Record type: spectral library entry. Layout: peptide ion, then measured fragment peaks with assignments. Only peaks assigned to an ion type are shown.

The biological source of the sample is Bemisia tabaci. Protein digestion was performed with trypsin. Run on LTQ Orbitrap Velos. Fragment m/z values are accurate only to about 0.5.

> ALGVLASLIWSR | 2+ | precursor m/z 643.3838
(945.5,100) <y8> / (832.5,79) <y7> / (761.5,69) <y6> / (448.4,67) <y3> / (561.3,67) <y4> / (634.5,51) <prec-H2O++> / (838.5,44) <b9> / (525.3,36) <b6> / (725.5,36) <b8> / (454.4,28) <b5>
(674.4,25) <y5> / (707.5,23) <b8-H2O> / (1024.5,22) <b10> / (946.5,19) <y8 13C> / (1101.6,18) <y10> / (612.4,14) <b7> / (820.5,13) <b9-H2O> / (839.5,13) <b9 13C> / (833.4,13) <y7 13C> / (262.3,10) <y2>
(594.5,9) <b7-H2O> / (762.5,7) <y6 13C> / (726.5,7) <b8 13C> / (562.3,7) <y4 13C> / (551.3,7) <y10++> / (1111.5,6) <b11> / (927.5,5) <y8-H2O> / (242.3,4) <b3> / (449.5,4) <y3 13C> / (608.0,4) <y11++>
(1025.6,4) <b10 13C> / (1102.6,4) <y10 13C> / (613.3,4) <b7 13C> / (1006.5,4) <b10-H2O> / (708.5,3) <b8-H2O 13C> / (821.5,3) <b9-H2O 13C> / (814.5,3) <y7-H2O>
ID confidence: high, 99%